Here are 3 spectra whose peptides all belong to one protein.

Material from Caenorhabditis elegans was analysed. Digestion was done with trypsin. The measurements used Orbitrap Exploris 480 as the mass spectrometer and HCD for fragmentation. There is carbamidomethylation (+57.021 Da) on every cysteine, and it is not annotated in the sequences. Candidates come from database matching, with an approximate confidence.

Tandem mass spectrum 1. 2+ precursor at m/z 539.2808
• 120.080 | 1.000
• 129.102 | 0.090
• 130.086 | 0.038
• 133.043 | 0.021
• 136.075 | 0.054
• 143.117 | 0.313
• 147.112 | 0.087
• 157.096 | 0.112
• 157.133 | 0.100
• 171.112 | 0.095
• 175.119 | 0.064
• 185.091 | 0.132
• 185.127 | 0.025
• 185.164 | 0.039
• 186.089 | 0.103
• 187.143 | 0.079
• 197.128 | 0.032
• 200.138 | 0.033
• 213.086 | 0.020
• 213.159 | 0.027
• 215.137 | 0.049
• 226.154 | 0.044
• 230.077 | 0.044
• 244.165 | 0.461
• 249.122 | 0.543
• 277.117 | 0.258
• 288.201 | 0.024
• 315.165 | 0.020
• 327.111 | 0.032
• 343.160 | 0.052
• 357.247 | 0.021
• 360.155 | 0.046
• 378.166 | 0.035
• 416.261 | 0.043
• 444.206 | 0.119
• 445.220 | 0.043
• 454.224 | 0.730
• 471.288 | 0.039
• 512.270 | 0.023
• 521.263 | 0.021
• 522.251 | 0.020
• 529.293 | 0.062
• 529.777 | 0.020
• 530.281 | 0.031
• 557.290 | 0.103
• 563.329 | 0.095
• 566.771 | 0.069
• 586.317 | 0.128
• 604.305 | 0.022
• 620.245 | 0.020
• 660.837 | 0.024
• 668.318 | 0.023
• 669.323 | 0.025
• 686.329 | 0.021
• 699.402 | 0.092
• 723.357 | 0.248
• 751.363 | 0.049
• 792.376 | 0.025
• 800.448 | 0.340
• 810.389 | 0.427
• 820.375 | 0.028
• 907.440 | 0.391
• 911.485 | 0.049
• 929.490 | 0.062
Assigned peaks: {"y1 +R": 175.119, "y2 +I": 288.201, "y3 +Q": 416.261, "y4 +F": 563.329, "y5 +C": 723.357, "y6 +S": 810.389, "y7 +P": 907.440, "y7++": 454.224, "b2 +AV": 171.112, "y6-H2O": 792.376, "y7-H2O++": 445.220, "a2": 143.117, "int(PS-CO)": 157.096, "int(PS)": 185.091, "int(VP)": 197.128, "int(PSCFQ)": 620.245, "immonium F": 120.080, "immonium C(cam)": 133.043}
Proposed sequence: AVPSCFQIR - very strong

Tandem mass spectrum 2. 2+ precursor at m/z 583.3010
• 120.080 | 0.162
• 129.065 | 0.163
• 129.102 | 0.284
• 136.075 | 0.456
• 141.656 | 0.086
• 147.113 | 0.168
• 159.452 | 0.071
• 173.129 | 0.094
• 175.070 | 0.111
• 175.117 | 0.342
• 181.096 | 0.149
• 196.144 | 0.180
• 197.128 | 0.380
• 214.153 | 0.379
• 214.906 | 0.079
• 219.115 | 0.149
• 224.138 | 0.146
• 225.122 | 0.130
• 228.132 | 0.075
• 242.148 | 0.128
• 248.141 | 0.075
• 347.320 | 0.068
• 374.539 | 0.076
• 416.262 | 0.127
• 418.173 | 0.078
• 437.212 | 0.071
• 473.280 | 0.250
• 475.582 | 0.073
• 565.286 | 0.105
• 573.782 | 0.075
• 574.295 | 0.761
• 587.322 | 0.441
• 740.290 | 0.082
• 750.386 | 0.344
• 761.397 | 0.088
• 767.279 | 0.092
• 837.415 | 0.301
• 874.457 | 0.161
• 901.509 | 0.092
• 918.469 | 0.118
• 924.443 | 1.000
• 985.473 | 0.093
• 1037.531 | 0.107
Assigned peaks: {"y1 +R": 175.117, "y3 +QL": 416.262, "y4 +G": 473.280, "y5 +N": 587.322, "y6 +Y": 750.386, "y7 +S": 837.415, "y8 +S": 924.443, "y9 +L": 1037.531, "b2 +QL": 242.148, "b2-H2O": 224.138, "b2-NH3": 225.122, "a2": 214.153, "parent-H2O++": 574.295, "int(SS)": 175.070, "immonium Y": 136.075}
Proposed sequence: QLSSYNGQLR - very strong

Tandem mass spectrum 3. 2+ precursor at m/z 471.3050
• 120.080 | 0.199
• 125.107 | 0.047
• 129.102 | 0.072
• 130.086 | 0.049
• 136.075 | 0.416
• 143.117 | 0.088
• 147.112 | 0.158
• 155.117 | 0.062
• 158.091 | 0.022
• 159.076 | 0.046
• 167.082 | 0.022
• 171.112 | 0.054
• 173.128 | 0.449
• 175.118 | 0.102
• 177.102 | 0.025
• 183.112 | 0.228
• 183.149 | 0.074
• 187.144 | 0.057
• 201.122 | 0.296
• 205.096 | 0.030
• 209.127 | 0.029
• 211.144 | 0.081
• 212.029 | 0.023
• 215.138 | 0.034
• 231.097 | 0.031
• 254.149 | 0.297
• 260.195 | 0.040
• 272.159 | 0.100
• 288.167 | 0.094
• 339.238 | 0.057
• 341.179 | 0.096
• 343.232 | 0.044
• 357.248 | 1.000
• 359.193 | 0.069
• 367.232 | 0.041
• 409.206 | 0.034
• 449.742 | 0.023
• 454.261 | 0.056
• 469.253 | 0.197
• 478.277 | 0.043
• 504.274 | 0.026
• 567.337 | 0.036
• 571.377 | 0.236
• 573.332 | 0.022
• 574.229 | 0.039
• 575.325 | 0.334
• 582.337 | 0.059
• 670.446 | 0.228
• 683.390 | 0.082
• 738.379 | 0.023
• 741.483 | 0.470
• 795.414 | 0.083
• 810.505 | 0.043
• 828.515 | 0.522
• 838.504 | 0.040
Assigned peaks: {"y1 +K": 147.112, "y2 +I": 260.195, "y3 +P": 357.248, "y5 +TI": 571.377, "y6 +V": 670.446, "y7 +A": 741.483, "y8 +S": 828.515, "b2 +LS": 201.122, "b3 +A": 272.159, "y1-H2O": 129.102, "y1-NH3": 130.086, "y3-H2O": 339.238, "y8-H2O": 810.505, "b2-H2O": 183.112, "b3-H2O": 254.149, "b5-H2O": 454.261, "a2": 173.128, "int(AV-CO)": 143.117, "int(SA)": 159.076, "int(AV)": 171.112, "int(IP-CO)": 183.149, "int(TI-CO)": 187.144, "int(IP)": 211.144, "int(TI)": 215.138, "int(SAVT)": 359.193}
Proposed sequence: LSAVTIPIK - very strong

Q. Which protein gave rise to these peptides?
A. RNA-directed RNA polymerase (rrf-1, G5ECM1).